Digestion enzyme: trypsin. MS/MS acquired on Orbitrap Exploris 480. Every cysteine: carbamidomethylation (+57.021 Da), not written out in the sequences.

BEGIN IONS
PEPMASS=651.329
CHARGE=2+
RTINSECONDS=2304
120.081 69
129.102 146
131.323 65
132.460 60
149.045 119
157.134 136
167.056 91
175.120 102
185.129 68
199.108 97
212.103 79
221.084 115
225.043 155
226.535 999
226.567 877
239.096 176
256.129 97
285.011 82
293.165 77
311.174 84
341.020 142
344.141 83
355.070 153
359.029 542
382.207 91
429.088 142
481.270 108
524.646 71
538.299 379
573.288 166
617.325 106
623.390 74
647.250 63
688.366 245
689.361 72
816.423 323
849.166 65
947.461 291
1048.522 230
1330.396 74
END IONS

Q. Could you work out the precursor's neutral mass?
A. 1300.643 Da, found by subtracting 1.00728 from the m/z and multiplying the difference by 2.

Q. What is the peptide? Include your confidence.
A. VGPTMQADEVVR
Confidence: 99%

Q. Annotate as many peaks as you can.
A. 816.423 = y7; 947.461 = y8; 688.366 = y6; 1048.522 = y9; 573.288 = y10^2; 129.102 = a2; 617.325 = y5; 175.120 = y1; 256.129 = internal-GPT